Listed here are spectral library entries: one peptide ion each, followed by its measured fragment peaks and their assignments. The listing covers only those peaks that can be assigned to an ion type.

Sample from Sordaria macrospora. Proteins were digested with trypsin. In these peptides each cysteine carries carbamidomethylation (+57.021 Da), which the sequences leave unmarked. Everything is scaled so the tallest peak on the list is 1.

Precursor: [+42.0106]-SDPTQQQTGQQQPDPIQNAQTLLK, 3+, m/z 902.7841
199.107;0.03 int(PT)
211.144;0.02 int(PI)
213.086;0.07 int(DP)
227.066;0.03 b2-H2O
257.124;0.10 int(QQ)
260.197;0.04 y2
287.134;0.04 int(QTG)
309.155;0.05 int(PTQ-H2O)
314.143;0.05 int(GQQ)
327.166;0.10 int(PTQ)
339.202;0.03 int(PIQ)
342.131;0.03 b3
385.184;0.03 int(QQQ)
415.193;0.05 int(QQTG)
425.170;0.05 b4-H2O
443.183;0.04 b4
455.223;0.08 int(PTQQ)
469.206;0.02 int(QQPD)
474.328;0.06 y4
553.226;0.05 b5-H2O
583.282;0.07 int(PTQQQ)
602.384;0.04 y5
673.422;0.05 y6
681.279;0.02 b6-H2O
684.327;0.02 int(PTQQQT)
699.298;0.04 b6
724.894;0.03 y13-NH3++
787.467;0.15 y7
827.348;0.03 b7
898.504;0.05 y8-NH3
910.389;0.03 b8-H2O
915.523;0.20 y8
928.392;0.02 b8
1125.669;0.59 y10
1240.670;0.06 y11
1320.691;0.04 y12-NH3
1337.737;1.00 y12
1448.762;0.06 y13-NH3
Match confidence: 0.99

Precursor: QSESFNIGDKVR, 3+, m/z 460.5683
101.070;0.09 a1
102.055;0.19 imm E
120.081;0.33 imm F
175.119;0.18 y1
189.086;0.05 int(SE-CO)
198.087;0.05 b2-H2O
199.071;0.12 b2-NH3
200.139;0.13 int(NI-CO)
207.113;0.16 int(SF-CO)
217.080;0.02 int(SE)
228.134;0.02 int(NI)
235.107;0.04 int(SF)
262.119;0.10 int(FN)
274.187;0.07 y2
287.669;0.12 y5++
344.211;0.10 y6++
349.150;0.05 int(SFN)
392.719;0.03 y7-NH3++
401.233;0.10 y7++
402.283;0.22 y3
414.160;0.10 b4-H2O
517.306;0.14 y4
518.281;0.17 y9++
561.229;0.06 b5-H2O
573.793;0.05 y10-H2O++
574.331;1.00 y5
626.322;0.02 y11++
675.273;0.27 b6-H2O
687.415;0.24 y6
784.429;0.07 y7-NH3
801.460;0.18 y7
948.520;0.16 y8
Match confidence: 0.99

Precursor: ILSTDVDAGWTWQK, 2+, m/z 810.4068
129.102;0.03 y1-H2O
130.086;0.03 y1-NH3
147.113;0.06 y1
159.092;0.08 imm W
161.092;0.02 int(ST-CO)
171.077;0.05 int(ST-H2O)
187.108;0.03 int(DV-CO)
189.087;0.05 int(ST)
199.180;1.00 a2
201.124;0.07 int(LS)
215.102;0.02 int(DV)
227.175;0.56 b2
257.161;0.08 y2-H2O
258.145;0.09 y2-NH3
275.171;0.10 y2
286.104;0.10 int(STD-H2O)
288.134;0.03 int(WT)
296.197;0.03 b3-H2O
304.115;0.17 int(STD)
314.208;0.11 b3
315.144;0.06 int(WQ)
397.243;0.02 b4-H2O
403.182;0.06 int(STDV)
416.195;0.03 int(TWQ)
430.168;0.02 int(DAGW)
461.248;0.28 y3
512.269;0.02 b5-H2O
530.284;0.04 b5
562.297;0.41 y4
748.373;0.10 y5
805.399;0.38 y6
876.435;0.43 y7
973.440;0.04 y8-H2O
991.465;0.68 y8
1090.534;0.33 y9
1205.557;0.30 y10
1306.606;0.22 y11
1375.607;0.07 y12-H2O
1393.632;0.78 y12
1506.698;0.06 y13
Match confidence: 0.99